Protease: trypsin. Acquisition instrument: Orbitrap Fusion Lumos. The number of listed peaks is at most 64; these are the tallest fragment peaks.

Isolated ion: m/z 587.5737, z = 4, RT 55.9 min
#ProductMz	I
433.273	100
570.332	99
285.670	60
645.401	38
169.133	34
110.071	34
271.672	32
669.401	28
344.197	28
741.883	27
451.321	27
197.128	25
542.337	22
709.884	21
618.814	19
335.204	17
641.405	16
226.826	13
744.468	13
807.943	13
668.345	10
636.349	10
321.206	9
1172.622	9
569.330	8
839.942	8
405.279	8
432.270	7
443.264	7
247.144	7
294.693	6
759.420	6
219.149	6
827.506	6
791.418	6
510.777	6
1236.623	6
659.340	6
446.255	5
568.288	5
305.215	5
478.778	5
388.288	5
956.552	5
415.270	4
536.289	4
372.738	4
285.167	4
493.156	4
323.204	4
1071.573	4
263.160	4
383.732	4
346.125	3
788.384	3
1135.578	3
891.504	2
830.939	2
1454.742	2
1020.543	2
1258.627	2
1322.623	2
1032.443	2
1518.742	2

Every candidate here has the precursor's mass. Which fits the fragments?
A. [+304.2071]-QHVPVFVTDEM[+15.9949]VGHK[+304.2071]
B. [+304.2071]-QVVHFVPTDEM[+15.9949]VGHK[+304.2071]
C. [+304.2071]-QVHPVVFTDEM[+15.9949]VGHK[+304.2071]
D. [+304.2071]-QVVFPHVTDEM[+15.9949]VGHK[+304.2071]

The answer is A. b and y ion matches: 24 for A, 15 for B, 21 for C and 16 for D.

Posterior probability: 0.99
Peak labels:
ion	m/z
Imm-H	110.07
internal-VP-CO	169.13
internal-VP	197.13
internal-VF-CO	219.15
internal-VF	247.14
b2²⁺	285.67
y2²⁺	294.69
whole tag	305.22
y3²⁺	323.20
b3²⁺	335.20
internal-PVF	344.20
internal-TDE	346.13
y4²⁺	372.74
b4²⁺	383.73
a1	405.28
b1	433.27
internal-VPVF	443.26
y5²⁺	446.26
y1	451.32
y6-CH4SO²⁺	478.78
internal-TDEM[+15.9949]	493.16
y6²⁺	510.78
y7-CH4SO²⁺	536.29
a2	542.34
y7²⁺	568.29
b2	570.33
y8²⁺	618.81
y9-CH4SO²⁺	636.35
a3	641.41
y3	645.40
y9-H2O²⁺	659.34
y9²⁺	668.35
b3	669.40
y10-CH4SO²⁺	709.88
y10²⁺	741.88
y4	744.47
y11-CH4SO²⁺	759.42
y11²⁺	791.42
y12-CH4SO²⁺	807.94
y5-CH4SO	827.51
y12-H2O²⁺	830.94
y12²⁺	839.94
y5	891.50
y6-CH4SO	956.55
y6	1020.54
y7-CH4SO	1071.57
y7	1135.58
y8-CH4SO	1172.62
y8	1236.62